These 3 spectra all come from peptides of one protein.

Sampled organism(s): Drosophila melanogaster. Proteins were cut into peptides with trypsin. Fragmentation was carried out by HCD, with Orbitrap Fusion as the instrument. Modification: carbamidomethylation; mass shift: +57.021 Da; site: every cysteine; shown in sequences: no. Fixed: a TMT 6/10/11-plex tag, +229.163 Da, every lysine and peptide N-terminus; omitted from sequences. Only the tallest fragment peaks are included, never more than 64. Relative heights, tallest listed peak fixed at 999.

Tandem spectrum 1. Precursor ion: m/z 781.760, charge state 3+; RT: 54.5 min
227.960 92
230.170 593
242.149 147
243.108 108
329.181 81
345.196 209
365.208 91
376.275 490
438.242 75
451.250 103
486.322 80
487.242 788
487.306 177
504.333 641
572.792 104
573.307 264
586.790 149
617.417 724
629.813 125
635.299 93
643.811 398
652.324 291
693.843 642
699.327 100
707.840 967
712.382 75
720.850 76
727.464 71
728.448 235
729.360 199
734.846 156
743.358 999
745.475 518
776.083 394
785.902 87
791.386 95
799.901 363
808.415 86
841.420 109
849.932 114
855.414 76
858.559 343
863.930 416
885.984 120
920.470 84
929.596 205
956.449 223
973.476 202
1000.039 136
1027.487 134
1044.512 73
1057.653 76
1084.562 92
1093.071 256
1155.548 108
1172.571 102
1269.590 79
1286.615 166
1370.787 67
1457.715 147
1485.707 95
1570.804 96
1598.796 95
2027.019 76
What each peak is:
- y1, 376.275
- y2, 504.333
- y3, 617.417
- y4, 745.475
- y5, 858.559
- y6, 929.596
- y7, 1057.653
- y10, 1370.787
- y13++, 885.984
- y15++, 1000.039
- b1, 345.196
- b3, 573.307
- b4++, 365.208
- b6, 973.476
- b6++, 487.242
- b7, 1044.512
- b8, 1172.571
- b8++, 586.790
- b9, 1286.615
- b9++, 643.811
- b10++, 707.840
- b11, 1485.707
- b11++, 743.358
- b12, 1598.796
- b12++, 799.901
- b13++, 863.930
- b14++, 920.470
- y2-H2O, 486.322
- y2-NH3, 487.306
- y4-H2O, 727.464
- y4-NH3, 728.448
- b4-NH3, 712.382
- b5-NH3, 841.420
- b6-NH3, 956.449
- b7-NH3, 1027.487
- b8-NH3, 1155.548
- b9-NH3, 1269.590
- b9-NH3++, 635.299
- b10-NH3++, 699.327
- b11-NH3++, 734.846
- b12-NH3++, 791.386
- b13-NH3++, 855.414
- a11, 1457.715
- a12, 1570.804
- precursor-NH3+++, 776.083
- internal LQ, 242.149
- internal QN, 243.108
- whole tag, 230.170
Shortlist:
- DLDREDAQNQALQLQK (firm)

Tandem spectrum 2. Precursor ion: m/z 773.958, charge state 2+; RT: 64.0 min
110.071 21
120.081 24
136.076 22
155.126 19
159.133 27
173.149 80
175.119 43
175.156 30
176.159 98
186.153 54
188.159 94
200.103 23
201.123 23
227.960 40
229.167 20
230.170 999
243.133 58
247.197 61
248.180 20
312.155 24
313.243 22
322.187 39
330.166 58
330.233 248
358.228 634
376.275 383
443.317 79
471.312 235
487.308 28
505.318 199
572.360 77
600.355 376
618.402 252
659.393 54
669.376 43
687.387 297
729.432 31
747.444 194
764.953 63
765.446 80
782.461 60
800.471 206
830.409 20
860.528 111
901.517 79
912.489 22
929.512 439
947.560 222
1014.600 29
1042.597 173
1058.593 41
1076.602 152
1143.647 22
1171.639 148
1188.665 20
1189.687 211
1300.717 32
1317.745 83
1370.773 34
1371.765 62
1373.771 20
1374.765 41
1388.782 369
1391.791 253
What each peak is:
- y1, 376.275
- y2, 505.318
- y3, 618.402
- y4, 747.444
- y5, 860.528
- y6, 947.560
- y7, 1076.602
- y8, 1189.687
- b1, 358.228
- b2, 471.312
- b3, 600.355
- b4, 687.387
- b5, 800.471
- b6, 929.512
- b7, 1042.597
- b8, 1171.639
- y2-H2O, 487.308
- y4-H2O, 729.432
- y7-H2O, 1058.593
- b4-H2O, 669.376
- b5-H2O, 782.461
- b6-NH3, 912.489
- a1, 330.233
- a2, 443.317
- a3, 572.360
- a4, 659.393
- a6, 901.517
- a7, 1014.600
- a8, 1143.647
- precursor-H2O++, 764.953
- precursor-NH3++, 765.446
- internal SL, 201.123
- internal LE, 243.133
- internal LES-H2O, 312.155
- internal LES, 330.166
- whole tag, 230.170
Shortlist:
- QLESLELEK (firm)

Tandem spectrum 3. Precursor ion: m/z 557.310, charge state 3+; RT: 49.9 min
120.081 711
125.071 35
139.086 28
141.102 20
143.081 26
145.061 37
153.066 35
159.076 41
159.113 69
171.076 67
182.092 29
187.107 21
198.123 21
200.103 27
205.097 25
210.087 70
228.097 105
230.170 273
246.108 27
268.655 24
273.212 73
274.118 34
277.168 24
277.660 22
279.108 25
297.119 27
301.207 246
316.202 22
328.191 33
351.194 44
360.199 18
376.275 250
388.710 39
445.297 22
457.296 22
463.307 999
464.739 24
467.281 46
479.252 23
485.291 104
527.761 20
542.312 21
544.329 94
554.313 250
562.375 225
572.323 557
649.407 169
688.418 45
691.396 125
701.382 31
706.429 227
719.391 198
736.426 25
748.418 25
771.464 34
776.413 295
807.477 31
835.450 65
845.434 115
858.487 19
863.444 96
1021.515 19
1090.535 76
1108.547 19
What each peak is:
- y1, 376.275
- y2, 463.307
- y3, 562.375
- y4, 649.407
- y5, 706.429
- y6, 807.477
- b1, 301.207
- b3, 485.291
- b4, 572.323
- b5, 719.391
- b6, 776.413
- b7, 863.444
- b9, 1021.515
- b10, 1108.547
- y2-H2O, 445.297
- y4-H2O++, 316.202
- y5-H2O, 688.418
- b3-H2O, 467.281
- b4-H2O, 554.313
- b5-H2O, 701.382
- b7-H2O, 845.434
- b10-H2O, 1090.535
- a1, 273.212
- a3, 457.296
- a4, 544.329
- a5, 691.396
- a6, 748.418
- a7, 835.450
- internal GS, 145.061
- internal TG, 159.076
- internal SV-CO, 159.113
- internal SV, 187.107
- internal FG, 205.097
- internal GST-H2O, 228.097
- internal GST, 246.108
- immonium F, 120.081
- whole tag, 230.170
Shortlist:
- APSSFGSTGSVSK (firm)

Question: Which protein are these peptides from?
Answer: Restin homolog (CLIP-190, Q9VJE5).